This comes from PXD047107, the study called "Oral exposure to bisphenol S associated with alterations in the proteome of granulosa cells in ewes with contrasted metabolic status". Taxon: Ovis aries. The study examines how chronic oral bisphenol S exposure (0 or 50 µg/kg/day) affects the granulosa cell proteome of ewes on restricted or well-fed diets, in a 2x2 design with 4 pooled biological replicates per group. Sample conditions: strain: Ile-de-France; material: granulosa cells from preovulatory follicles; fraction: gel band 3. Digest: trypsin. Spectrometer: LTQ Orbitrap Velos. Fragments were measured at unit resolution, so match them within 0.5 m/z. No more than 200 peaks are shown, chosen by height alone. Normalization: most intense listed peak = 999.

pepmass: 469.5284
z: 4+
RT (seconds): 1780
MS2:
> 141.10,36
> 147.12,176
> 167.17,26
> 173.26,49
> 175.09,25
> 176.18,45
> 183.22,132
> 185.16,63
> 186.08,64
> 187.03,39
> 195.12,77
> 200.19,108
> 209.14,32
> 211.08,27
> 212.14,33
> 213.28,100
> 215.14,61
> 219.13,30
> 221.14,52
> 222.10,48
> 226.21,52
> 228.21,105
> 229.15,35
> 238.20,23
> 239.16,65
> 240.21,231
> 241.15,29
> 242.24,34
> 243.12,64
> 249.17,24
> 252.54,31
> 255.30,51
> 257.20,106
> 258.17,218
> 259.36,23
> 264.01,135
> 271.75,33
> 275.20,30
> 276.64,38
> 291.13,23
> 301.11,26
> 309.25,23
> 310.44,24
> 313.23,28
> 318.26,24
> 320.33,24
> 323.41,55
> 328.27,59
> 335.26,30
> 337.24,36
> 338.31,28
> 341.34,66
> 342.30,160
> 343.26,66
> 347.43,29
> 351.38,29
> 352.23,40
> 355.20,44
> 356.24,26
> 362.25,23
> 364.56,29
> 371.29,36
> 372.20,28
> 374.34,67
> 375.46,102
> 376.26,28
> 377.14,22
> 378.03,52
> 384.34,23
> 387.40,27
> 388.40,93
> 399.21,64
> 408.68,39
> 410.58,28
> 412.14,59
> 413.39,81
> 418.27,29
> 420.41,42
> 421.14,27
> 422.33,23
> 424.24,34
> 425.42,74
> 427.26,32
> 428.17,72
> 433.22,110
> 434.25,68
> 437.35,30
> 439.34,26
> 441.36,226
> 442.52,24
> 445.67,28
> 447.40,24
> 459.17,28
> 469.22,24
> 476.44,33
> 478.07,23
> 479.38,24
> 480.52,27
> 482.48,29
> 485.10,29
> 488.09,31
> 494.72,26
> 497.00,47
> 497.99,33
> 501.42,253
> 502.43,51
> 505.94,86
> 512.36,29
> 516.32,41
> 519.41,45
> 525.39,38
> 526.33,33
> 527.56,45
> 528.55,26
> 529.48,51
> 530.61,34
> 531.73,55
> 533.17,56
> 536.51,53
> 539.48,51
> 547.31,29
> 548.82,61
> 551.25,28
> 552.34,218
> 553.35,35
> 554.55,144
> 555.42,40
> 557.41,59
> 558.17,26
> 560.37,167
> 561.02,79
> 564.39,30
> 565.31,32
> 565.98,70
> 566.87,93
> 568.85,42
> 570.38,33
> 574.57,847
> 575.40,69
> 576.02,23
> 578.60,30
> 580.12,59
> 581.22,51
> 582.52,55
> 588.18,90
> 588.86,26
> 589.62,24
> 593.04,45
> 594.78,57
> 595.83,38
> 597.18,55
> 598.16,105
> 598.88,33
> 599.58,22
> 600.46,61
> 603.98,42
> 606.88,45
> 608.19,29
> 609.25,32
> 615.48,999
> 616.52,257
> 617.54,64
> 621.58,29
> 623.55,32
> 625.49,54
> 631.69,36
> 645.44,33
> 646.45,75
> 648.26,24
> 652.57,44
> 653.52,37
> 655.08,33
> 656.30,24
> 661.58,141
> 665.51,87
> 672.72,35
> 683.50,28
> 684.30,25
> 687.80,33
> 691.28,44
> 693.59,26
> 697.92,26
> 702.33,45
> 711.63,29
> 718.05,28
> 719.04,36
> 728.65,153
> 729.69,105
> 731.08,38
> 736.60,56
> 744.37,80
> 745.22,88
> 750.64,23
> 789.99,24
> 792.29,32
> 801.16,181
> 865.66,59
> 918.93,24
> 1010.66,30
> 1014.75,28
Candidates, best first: {"(cam)-RKVIEQAQHINLLQK": "about even, 45%", "RK(cam)VIEQAQHINLLQK": "less likely, 25%"}
Peaks accounted for (first sequence): 147.12 -> y1+ | 257.20 -> y2-H2O+ | 258.17 -> y2-NH3+ | 275.20 -> y2+ | 342.30 -> b2+ | 388.40 -> y3+ | 413.39 -> a3+ | 441.36 -> b3+ | 442.52 -> b3+ isotope | 501.42 -> y4+ | 502.43 -> y4+ isotope | 505.94 -> b8++ | 554.55 -> b4+ | 555.42 -> b4+ isotope | 574.57 -> b9++ | 615.48 -> y5+ | 616.52 -> y5+ isotope | 661.58 -> y11++ | 665.51 -> b5-H2O+ | 683.50 -> b5+ | 728.65 -> y6+ | 744.37 -> b12++ | 801.16 -> b13++ | 1010.66 -> b8+